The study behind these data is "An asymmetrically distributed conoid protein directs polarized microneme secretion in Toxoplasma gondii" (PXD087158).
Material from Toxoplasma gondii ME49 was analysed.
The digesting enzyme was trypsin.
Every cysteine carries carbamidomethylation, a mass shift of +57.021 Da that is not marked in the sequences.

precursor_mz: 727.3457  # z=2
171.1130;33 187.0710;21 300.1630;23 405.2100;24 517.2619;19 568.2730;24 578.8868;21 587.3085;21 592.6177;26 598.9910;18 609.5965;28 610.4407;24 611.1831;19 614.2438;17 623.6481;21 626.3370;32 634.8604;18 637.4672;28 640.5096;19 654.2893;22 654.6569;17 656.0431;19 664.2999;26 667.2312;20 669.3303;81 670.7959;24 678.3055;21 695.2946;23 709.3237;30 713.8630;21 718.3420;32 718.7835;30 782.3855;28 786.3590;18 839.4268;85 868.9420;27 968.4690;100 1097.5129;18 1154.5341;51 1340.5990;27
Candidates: {"LGEGEEGLTYTER": "almost certain, 99%"}
Formula: C61H96N16O25
Matched intensity: 38%
Bond coverage: 8 of 12
From protein: RFTS domain-containing protein (TGME49_228120, S8GFS8)
Location: 698-710
Protein's organism: Toxoplasma gondii
Order not fixed by the main ion series: G7-T9, T11-R13
Interpreted peaks:
b2 171.1130
int GE 187.0710
y3 405.2100
y4 568.2730
y12(2+) 670.7959
p-18(2+) 718.3420
y7 839.4268
y8 968.4690
y9 1097.5129
y10 1154.5341
y12 1340.5990